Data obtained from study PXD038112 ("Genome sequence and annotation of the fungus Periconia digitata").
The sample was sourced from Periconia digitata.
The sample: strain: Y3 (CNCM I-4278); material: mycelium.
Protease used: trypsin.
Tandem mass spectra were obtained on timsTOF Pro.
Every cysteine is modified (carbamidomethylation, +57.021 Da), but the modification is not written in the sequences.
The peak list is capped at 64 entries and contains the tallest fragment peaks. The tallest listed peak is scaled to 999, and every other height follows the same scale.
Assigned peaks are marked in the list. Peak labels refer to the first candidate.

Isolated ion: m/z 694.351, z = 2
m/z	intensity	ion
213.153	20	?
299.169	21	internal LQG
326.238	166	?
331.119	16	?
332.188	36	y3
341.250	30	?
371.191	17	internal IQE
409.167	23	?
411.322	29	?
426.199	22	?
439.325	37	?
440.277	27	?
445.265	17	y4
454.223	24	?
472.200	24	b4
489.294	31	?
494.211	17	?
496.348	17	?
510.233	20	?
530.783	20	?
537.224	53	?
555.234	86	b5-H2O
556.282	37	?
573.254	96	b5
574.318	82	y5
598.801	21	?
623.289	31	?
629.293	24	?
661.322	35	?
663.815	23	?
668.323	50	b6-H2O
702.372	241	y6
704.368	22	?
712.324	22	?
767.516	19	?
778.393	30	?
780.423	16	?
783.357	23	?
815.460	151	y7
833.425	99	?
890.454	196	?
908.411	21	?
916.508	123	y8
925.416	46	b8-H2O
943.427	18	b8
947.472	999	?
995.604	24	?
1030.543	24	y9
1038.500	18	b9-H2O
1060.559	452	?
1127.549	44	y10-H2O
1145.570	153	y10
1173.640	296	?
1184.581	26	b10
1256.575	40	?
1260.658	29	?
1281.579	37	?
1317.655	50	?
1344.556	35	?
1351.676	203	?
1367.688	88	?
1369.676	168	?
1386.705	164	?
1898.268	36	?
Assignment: ELDNTIQELQGK (prob. 0.99)
Modifications: none
Share of listed intensity explained: 25%
Backbone bonds with an ion: 9 of 11
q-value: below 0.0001
Protein match: GRIP domain-containing protein (PDIGIT_LOCUS13170, A0A9W4UTF3)
Taxon: Periconia digitata
Neutral mass: 1386.687 Da
Probably co-isolated: IVIIGGGDTATVAAK (2+), giving 439.325: b4, 496.348: b5, 833.425: y9, 890.454: y10, 947.472: y11, 1060.559: y12, 1173.640: y13